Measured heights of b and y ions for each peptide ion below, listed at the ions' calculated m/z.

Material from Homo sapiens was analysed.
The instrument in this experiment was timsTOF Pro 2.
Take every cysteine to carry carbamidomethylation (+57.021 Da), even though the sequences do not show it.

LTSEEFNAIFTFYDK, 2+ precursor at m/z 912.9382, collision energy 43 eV
- 262.140, 28 "y(2)"
- 425.203, 29 "y(3)"
- 431.214, 24 "b(4)"
- 560.256, 21 "b(5)"
- 572.271, 18 "y(4)"
- 673.319, 36 "y(5)"
- 707.325, 59 "b(6)"
- 820.388, 100 "y(6)"
- 821.368, 36 "b(7)"
- 892.405, 29 "b(8)"
- 933.472, 38 "y(7)"
- 1004.509, 31 "y(8)"
- 1005.489, 24 "b(9)"
- 1118.552, 44 "y(9)"
- 1152.557, 4 "b(10)"
- 1253.605, 15 "b(11)"
- 1265.620, 13 "y(10)"
- 1394.663, 21 "y(11)"
- 1523.705, 23 "y(12)"
- 1610.737, 8 "y(13)"

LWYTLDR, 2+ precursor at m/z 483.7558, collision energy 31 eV
- 290.146, 36 "y(2)"
- 300.171, 36 "b(2)"
- 403.230, 40 "y(3)"
- 504.278, 34 "y(4)"
- 667.341, 100 "y(5)"
- 853.420, 77 "y(6)"

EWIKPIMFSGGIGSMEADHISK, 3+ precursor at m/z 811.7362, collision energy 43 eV
- 234.145, 27 "y(2)"
- 316.129, 63 "b(2)"
- 347.229, 22 "y(3)"
- 400.201, 22 "y(7)^2"
- 429.213, 12 "b(3)"
- 465.721, 22 "y(8)^2"
- 484.288, 22 "y(4)"
- 509.237, 46 "y(9)^2"
- 523.281, 20 "b(8)^2"
- 537.748, 42 "y(10)^2"
- 557.308, 19 "b(4)"
- 566.797, 22 "b(9)^2"
- 594.290, 22 "y(11)^2"
- 595.307, 47 "b(10)^2"
- 599.315, 19 "y(5)"
- 622.801, 24 "y(12)^2"
- 623.818, 26 "b(11)^2"
- 651.311, 21 "y(13)^2"
- 654.361, 9 "b(5)"
- 670.352, 31 "y(6)"
- 694.827, 23 "y(14)^2"
- 767.445, 20 "b(6)"
- 768.362, 14 "y(15)^2"
- 799.394, 25 "y(7)"
- 898.486, 30 "b(7)"
- 930.435, 25 "y(8)"
- 938.950, 22 "y(18)^2"
- 975.460, 6 "b(18)^2"
- 1002.998, 14 "y(19)^2"
- 1017.467, 22 "y(9)"
- 1045.554, 11 "b(8)"
- 1059.540, 17 "y(20)^2"
- 1074.488, 100 "y(10)"
- 1100.532, 9 "b(20)^2"
- 1132.586, 6 "b(9)"
- 1187.573, 2 "y(11)"
- 1189.607, 12 "b(10)"
- 1244.594, 10 "y(12)"
- 1246.629, 25 "b(11)"
- 1301.615, 12 "y(13)"
- 1359.713, 12 "b(12)"
- 1388.647, 11 "y(14)"
- 1535.716, 10 "y(15)"

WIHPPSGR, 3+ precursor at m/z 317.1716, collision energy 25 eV
- 257.143, 30 "y(5)^2"
- 319.172, 19 "y(3)"
- 416.225, 100 "y(4)"
- 437.230, 31 "b(3)"
- 513.278, 96 "y(5)"
- 650.337, 19 "y(6)"

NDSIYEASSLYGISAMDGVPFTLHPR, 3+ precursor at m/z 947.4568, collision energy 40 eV
- 317.109, 75 "b(3)"
- 409.231, 35 "y(3)"
- 430.193, 48 "b(4)"
- 434.245, 100 "y(7)^2"
- 593.257, 46 "b(5)"
- 623.362, 91 "y(5)"
- 722.299, 44 "b(6)"
- 770.431, 32 "y(6)"
- 793.336, 48 "b(7)"
- 799.411, 6 "y(15)^2"
- 867.484, 40 "y(7)"
- 880.368, 65 "b(8)"
- 880.943, 74 "y(16)^2"
- 981.001, 36 "y(18)^2"
- 1023.573, 33 "y(9)"
- 1024.517, 53 "y(19)^2"
- 1060.036, 53 "y(20)^2"
- 1080.484, 67 "b(10)"
- 1124.557, 7 "y(21)^2"
- 1138.600, 42 "y(10)"
- 1206.089, 47 "y(22)^2"
- 1262.631, 28 "y(23)^2"
- 1306.147, 69 "y(24)^2"